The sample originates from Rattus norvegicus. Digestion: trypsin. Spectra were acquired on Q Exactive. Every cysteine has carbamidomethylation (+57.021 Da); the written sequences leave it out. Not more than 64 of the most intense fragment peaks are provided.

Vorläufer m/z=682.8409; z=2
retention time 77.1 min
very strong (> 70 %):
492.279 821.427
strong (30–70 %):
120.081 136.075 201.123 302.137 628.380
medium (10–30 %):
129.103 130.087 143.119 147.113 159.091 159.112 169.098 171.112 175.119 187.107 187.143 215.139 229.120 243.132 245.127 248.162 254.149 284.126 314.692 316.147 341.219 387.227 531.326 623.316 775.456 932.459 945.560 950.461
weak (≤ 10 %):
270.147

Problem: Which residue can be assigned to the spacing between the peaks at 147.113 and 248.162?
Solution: The difference is 101.049, which corresponds to threonine (T), residue mass 101.048.

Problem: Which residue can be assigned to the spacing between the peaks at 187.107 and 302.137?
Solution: Observed 115.030, residue mass 115.027, matched to aspartate (D).

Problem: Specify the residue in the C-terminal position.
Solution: Lysine, i.e. K.

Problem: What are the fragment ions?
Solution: 492.28 (y(4)), 821.43 (y(7)), 302.14 (b(3)), 120.08 (Imm-F), 201.12 (internal-DI-CO), 284.13 (b(3)-H2O), 129.10 (y(1)-H2O), 932.46 (y(8)-H2O), 147.11 (y(1)), 950.46 (y(8)), 316.15 (internal-SDI), 623.32 (y(5)), 159.11 (a(2)), 248.16 (y(2)), 187.11 (b(2)), 169.10 (b(2)-H2O), 245.13 (internal-PF), 215.14 (internal-IE-CO), 243.13 (internal-IE), 229.12 (internal-DI), 130.09 (y(1)-NH3)

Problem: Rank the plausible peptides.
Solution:
#1 VSDIEPTMPFTK, almost certain, 99%

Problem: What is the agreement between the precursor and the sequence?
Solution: -1.5 ppm, based on a calculated m/z of 682.8420.

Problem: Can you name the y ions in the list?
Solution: y1, y2, y4, y5, y7 and y8.

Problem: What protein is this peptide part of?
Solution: Presequence protease, mitochondrial (Pitrm1, A0A0G2K6D5), residues 561 to 572.